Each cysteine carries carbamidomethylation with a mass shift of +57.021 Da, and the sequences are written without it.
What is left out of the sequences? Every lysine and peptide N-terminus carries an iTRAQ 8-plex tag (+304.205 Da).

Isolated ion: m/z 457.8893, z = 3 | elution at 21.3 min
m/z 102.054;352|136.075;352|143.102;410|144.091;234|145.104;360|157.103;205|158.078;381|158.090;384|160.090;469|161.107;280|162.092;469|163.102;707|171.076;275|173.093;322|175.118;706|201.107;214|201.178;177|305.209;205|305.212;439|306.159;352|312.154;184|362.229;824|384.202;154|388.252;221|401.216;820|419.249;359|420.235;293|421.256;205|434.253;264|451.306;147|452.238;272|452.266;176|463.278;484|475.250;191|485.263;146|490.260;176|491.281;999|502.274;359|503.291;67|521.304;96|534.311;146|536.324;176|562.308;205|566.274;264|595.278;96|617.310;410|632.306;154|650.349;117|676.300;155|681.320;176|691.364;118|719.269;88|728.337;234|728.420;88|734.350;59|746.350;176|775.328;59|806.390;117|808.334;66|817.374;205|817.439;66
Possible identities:
1. GEAEDM(ox)LMR (confidence 98%)
Theoretical neutral mass: 1370.6477 Da; Precursor mass error: -1.2 ppm; Matched intensity: 37%; From protein: Phosphoinositide phospholipase C (PLCG2, A0ABI7WHM1); Taxon: Felis catus; Residues whose order the peaks leave open: none
Peak identities: b2 at 491.28; b1 at 362.23; y1 at 175.12; a2 at 463.28; intact tag at 305.21; y5-CH4SO at 617.31; y1-NH3 at 158.09; y3 at 419.25; imm(E) at 102.05; y2 at 306.16; y4 at 566.27; b3 at 562.31; y6-CH4SO at 746.35; a3 at 534.31; b4 at 691.36; b5 at 806.39

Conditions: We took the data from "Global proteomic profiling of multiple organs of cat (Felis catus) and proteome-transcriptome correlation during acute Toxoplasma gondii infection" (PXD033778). The analysed material came from Felis catus. Experimental condition: time: 7 days post-infection. Protein cleavage by trypsin. Mass spectrometer: TripleTOF 5600.